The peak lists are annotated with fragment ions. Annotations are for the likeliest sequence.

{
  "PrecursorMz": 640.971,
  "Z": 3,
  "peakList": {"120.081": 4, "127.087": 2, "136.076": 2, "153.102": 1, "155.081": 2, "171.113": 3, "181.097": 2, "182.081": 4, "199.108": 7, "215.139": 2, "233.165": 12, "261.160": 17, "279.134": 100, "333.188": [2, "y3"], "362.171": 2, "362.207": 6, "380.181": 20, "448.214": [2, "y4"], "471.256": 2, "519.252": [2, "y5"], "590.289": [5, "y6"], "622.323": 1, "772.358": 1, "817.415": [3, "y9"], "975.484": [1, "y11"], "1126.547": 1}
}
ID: AGSSSGSGVQGASAGGLAADASR (highly likely)
PTMs: none | Elemental formula: C74H125N27O33 | Intensity explained: 7% | Backbone bonds with an ion: 6 of 22 | Taxon: Mus musculus | Neutral mass: 1919.891 Da | Order taken from the database: A1-A12, S13-A14, G15-L17, A21-R23

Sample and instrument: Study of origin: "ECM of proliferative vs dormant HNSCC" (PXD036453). Species listed for the study: Homo sapiens and Mus musculus. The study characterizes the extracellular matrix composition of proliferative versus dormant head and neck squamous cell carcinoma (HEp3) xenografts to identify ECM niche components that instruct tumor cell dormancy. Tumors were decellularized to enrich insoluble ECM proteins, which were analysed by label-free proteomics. Experimental condition: strain: HEp3; material: tumor xenograft; health: head and neck squamous cell carcinoma; tumor state: dormant; extract: decellularized ECM-enriched insoluble fraction. The enzyme used for digestion was trypsin. Data acquired on LTQ Orbitrap Velos.